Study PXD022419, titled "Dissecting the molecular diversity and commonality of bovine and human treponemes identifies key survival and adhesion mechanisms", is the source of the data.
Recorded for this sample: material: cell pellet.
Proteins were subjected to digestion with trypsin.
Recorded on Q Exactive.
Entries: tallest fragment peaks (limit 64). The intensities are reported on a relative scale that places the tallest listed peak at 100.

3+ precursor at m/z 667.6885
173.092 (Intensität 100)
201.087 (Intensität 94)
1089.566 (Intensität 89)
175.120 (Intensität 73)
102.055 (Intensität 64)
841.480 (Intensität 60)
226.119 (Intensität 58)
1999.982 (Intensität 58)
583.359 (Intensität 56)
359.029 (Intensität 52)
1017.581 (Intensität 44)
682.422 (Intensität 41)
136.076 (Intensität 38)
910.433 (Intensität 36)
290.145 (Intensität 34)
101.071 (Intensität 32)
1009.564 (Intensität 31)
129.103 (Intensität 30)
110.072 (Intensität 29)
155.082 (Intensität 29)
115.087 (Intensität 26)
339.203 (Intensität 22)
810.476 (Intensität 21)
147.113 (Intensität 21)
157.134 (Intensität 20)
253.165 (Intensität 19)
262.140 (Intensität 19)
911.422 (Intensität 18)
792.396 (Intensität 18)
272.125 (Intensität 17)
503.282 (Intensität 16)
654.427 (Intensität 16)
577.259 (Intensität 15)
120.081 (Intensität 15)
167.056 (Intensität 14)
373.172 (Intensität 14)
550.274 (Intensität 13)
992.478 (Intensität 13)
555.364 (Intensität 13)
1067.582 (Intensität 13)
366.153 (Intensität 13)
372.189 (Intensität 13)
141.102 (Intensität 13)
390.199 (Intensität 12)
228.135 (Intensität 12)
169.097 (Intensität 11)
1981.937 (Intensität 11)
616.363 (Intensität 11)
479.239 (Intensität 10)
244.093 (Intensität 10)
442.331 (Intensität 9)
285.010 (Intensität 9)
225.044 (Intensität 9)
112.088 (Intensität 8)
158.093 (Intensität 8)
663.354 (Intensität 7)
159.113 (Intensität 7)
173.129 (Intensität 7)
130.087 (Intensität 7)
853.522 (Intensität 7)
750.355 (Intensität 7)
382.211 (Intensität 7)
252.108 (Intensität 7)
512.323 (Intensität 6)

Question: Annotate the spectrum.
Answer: 101.071 imm(Q), 102.055 imm(E), 110.072 imm(H), 129.103 y1-H2O, 130.087 y1-NH3, 147.113 y1, 173.092 a2, 201.087 b2, 262.140 y2, 272.125 b3, 339.203 internal-PQI, 366.153 internal-NNH, 372.189 y3-H2O, 373.172 y3-NH3, 390.199 y3, 479.239 internal-LNNH, 503.282 y4, 616.363 y5, 750.355 b7, 841.480 y7, 992.478 b9, 1009.564 y9

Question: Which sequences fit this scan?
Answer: AEALNNHIEPAPQILQDK (prob. 99%)

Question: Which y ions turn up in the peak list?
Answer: y1, y2, y3, y4, y5, y7 and y9.

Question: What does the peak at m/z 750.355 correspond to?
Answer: The ion b7 gives the peak at m/z 750.355; it corresponds to the first 7 residues (AEALNNH), charge 1+.

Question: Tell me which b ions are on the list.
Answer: b2, b3, b7 and b9.